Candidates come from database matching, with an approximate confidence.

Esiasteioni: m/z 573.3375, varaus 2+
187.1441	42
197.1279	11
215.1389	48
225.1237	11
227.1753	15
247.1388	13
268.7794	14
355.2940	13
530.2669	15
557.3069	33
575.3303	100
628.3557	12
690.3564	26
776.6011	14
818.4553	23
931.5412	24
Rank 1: TLIKDPVGFR
Reliability: 90%
Also possible: n/a
Modifications: none | Calculated monoisotopic mass: 1144.6604 Da | Error: +0.0 ppm | Intensity explained: 70% | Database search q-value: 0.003 | Protein: Adenine phosphoribosyltransferase (apt, Q8KFM9) | Location: 25-34 | Specificity: one end was not made by the enzyme | Order not shown by the fragments: T1-L2, P6-R10
Peak assignments:
187.1441	42 a2
197.1279	11 b2-H2O
215.1389	48 b2
225.1237	11 none
227.1753	15 internal LI
247.1388	13 none
268.7794	14 none
355.2940	13 none
530.2669	15 none
557.3069	33 none
575.3303	100 y5
628.3557	12 none
690.3564	26 y6
776.6011	14 none
818.4553	23 y7
931.5412	24 y8

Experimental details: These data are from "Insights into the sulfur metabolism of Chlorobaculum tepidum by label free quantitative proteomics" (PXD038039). organism=Chlorobaculum tepidum TLS. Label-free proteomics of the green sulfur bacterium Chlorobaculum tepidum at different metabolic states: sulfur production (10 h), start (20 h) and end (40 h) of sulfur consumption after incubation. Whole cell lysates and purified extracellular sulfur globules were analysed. Sample conditions: material: extracellular sulfur globules; time: 40 hours post incubation. The peptides come from proteins digested with trypsin. MS2 fragmentation method: HCD.